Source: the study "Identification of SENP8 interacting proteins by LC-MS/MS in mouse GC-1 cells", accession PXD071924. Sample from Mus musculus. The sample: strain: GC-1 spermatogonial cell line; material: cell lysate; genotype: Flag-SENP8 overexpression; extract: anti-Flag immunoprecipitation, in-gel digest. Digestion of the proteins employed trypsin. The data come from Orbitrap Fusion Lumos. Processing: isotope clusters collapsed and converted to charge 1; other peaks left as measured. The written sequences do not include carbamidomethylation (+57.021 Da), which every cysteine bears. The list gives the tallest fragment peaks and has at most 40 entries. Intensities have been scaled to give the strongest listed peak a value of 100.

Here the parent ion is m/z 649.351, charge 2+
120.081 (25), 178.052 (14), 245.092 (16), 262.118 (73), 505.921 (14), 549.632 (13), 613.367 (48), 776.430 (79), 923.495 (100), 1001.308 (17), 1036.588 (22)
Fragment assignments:
613.367: y5+
776.430: y6+
923.495: y7+
1036.588: y8+
262.118: b2+
245.092: b2-NH3+
120.081: immonium F
Top hit: FNIFYPDLIR, good, 90%
Modified residues: none | Share of listed intensity explained: 86% | Source protein: Splicing factor Cactin (Cactin, Q9CS00) | Location: 692-701 | Order not fixed by the main ion series: F1-N2, P6-R10